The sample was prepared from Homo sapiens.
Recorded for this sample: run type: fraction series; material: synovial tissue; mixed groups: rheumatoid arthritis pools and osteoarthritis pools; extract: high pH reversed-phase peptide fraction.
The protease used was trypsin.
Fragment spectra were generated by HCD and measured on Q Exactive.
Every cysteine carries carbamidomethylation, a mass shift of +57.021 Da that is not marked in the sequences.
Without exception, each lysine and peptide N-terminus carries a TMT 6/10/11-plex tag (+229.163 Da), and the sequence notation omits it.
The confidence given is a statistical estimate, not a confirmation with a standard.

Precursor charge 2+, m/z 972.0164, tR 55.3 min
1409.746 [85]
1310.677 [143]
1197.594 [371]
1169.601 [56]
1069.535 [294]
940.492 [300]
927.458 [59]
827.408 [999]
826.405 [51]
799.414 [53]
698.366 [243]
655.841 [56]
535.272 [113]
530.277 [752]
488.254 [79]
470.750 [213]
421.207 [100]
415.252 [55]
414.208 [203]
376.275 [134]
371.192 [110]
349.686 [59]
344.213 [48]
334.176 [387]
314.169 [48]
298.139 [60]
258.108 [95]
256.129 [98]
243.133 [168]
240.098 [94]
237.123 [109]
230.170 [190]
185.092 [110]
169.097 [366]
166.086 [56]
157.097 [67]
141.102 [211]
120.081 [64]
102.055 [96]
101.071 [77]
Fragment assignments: 101.071 = Imm-Q | 102.055 = Imm-E | 120.081 = Imm-F | 141.102 = int. PA-28 | 157.097 = int. SP-28 | 166.086 = y1 | 169.097 = int. PA | 185.092 = int. SP | 230.170 = tag ion | 237.123 = y2 | 240.098 = int. EQ-18 | 243.133 = int. EL | 256.129 = int. SPA | 258.108 = int. EQ | 298.139 = int. PAE | 314.169 = int. AEL | 334.176 = y3 | 344.213 = b1 | 371.192 = int. LEQ | 415.252 = b2 | 421.207 = y4 | 530.277 = b3 | 698.366 = b5 | 799.414 = a6 | 827.408 = b6 | 940.492 = b7 | 1069.535 = b8 | 1169.601 = a9 | 1197.594 = b9 | 1310.677 = b10 | 1409.746 = b11
Sequences that fit: {"NADPAELEQIVLSPAF": "confident, 99%"}
Modified residues: only the fixed ones
Chemical formula: C85[13C]4H140N19[15N]O28
Calculated monoisotopic mass: 1942.0250 Da
Backbone bonds with an ion: 14 of 15
Taxon: Homo sapiens
Termini: one end was not made by the enzyme
Order not fixed by the main ion series: P4-A5